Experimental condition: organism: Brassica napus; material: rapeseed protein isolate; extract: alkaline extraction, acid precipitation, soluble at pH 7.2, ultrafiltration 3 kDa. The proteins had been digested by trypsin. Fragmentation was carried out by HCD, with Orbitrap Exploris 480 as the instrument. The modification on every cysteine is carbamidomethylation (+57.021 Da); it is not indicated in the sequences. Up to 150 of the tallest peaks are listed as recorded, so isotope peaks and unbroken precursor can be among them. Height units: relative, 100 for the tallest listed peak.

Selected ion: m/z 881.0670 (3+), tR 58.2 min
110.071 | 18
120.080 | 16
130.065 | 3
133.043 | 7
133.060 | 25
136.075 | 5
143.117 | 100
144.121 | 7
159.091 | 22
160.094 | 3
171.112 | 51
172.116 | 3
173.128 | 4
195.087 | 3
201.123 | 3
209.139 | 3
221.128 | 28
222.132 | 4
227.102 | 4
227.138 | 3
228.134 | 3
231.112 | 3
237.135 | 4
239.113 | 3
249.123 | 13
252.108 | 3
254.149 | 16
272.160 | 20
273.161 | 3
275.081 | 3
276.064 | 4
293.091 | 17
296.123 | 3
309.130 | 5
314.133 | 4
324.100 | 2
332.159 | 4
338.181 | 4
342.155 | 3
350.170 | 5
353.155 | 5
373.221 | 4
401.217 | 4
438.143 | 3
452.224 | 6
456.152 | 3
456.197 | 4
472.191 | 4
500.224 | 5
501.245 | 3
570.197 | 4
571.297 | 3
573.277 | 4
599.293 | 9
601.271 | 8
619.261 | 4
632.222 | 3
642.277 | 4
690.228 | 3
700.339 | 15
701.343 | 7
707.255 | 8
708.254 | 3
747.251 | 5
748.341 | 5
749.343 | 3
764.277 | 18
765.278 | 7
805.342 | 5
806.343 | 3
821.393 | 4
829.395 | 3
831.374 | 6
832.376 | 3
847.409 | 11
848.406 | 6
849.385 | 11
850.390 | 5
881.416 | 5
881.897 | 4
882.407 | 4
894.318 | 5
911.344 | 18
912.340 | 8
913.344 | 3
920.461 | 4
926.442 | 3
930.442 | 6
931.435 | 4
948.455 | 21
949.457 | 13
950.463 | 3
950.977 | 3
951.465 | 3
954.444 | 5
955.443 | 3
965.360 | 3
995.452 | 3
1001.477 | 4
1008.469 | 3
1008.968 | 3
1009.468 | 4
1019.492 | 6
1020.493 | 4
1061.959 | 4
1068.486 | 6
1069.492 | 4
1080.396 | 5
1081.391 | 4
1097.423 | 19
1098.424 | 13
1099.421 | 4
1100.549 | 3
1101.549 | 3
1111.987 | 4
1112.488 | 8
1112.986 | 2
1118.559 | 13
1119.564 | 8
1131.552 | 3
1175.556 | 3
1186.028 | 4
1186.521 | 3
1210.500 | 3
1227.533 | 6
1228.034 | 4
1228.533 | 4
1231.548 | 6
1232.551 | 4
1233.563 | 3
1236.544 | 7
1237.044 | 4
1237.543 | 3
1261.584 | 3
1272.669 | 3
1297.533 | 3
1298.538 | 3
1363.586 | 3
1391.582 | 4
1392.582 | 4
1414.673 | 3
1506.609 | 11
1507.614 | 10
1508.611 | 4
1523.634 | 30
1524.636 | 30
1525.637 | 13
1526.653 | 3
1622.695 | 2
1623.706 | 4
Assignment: AVTFTFNTHVPESIWFGHNYCN
Conf.: almost certain
Alternative assignments: none
Modifications: only the fixed ones
Theoretical neutral mass: 2640.1856 Da
Explained intensity: 72%
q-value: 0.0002
Measured neutral mass: 2640.179 Da
Stretches of unproven order: A1-V2, T5-H9, P11-E12
Assignments: 110.071 imm. H, 120.080 imm. F, 133.043 imm. C(cam), 133.060 y1, 136.075 imm. Y, 143.117 a2, 144.121 a2 13C, 159.091 imm. W, 160.094 imm. W 13C, 171.112 b2, 172.116 b2 13C, 173.128 int VT-CO, 195.087 int GH, 201.123 int VT, 209.139 int HV-CO, 221.128 int TF-CO, 222.132 int TF-CO 13C, 227.102 int PE, 231.112 int TF-H2O, 237.135 int HV, 239.113 int TH, 249.123 int TF, 252.108 int HN, 254.149 b3-H2O, 272.160 b3, 273.161 b3 13C, 275.081 y2-H2O, 276.064 y2-NH3, 293.091 y2, 296.123 int PES-H2O, 309.130 int GHN, 314.133 int PES, 324.100 int YC, 332.159 int TFT-H2O, 338.181 int THV, 342.155 int FGH, 350.170 int TFT, 353.155 int NTH, 401.217 b4-H2O, 438.143 y3-H2O, 452.224 int NTHV, 456.152 y3, 456.197 int FGHN, 472.191 int GHNY, 500.224 int FNTH, 501.245 b9-H2O²⁺, 570.197 y4, 690.228 y5-NH3, 707.255 y5, 708.254 y5 13C, 747.251 y6-NH3, 764.277 y6, 765.278 y6 13C, 894.318 y7-NH3, 911.344 y7, 912.340 y7 13C, 913.344 y7 13C2, 1001.477 b9-H2O, 1019.492 b9, 1020.493 b9 13C, 1080.396 y8-NH3, 1081.391 y8-NH3 13C, 1097.423 y8, 1098.424 y8 13C, 1099.421 y8 13C2, 1100.549 b10-H2O, 1101.549 b10-H2O 13C, 1111.987 y18²⁺, 1112.488 y18²⁺ 13C, 1112.986 y18²⁺ 13C2, 1118.559 b10, 1119.564 b10 13C, 1210.500 y9, 1227.533 y20-NH3²⁺, 1228.034 y20-NH3²⁺ 13C, 1228.533 y20-NH3²⁺ 13C2, 1297.533 y10, 1298.538 y10 13C, 1506.609 y12-NH3, 1507.614 y12-NH3 13C, 1508.611 y12-NH3 13C2, 1523.634 y12, 1524.636 y12 13C, 1525.637 y12 13C2, 1526.653 y12 13C3, 1622.695 y13, 1623.706 y13 13C